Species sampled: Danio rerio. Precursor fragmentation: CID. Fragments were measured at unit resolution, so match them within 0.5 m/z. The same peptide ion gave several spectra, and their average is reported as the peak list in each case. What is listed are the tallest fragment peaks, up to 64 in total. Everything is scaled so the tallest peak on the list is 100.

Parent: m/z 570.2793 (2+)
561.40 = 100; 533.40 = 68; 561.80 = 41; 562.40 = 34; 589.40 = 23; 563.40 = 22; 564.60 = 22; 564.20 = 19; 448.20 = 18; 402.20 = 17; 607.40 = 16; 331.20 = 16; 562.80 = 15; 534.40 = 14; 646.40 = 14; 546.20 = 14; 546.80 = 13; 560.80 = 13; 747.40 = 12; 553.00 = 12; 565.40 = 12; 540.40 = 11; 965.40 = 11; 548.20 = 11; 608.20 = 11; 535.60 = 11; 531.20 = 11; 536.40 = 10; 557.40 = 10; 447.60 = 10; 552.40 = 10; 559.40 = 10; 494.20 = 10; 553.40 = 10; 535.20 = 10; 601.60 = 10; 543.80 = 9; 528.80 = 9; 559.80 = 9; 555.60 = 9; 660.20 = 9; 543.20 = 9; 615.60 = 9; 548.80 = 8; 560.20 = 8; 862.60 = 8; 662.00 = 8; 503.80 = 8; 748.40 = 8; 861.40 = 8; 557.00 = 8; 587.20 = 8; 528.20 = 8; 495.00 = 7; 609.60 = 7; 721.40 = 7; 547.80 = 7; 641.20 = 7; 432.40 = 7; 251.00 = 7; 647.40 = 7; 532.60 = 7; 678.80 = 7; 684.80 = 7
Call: DYNTLMAGVR
Estimated probability: 99%
Also possible: nothing close
Intensity explained: 34%
Explained peaks: 331.20: y3; 402.20: y4; 533.40: y5; 646.40: y6; 747.40: y7; 861.40: y8; 494.20: b4; 607.40: b5; 965.40: b9; 721.40: b6-NH3; 251.00: a2; 561.40: precursor-H2O^2; 534.40: y5+i; 647.40: y6+i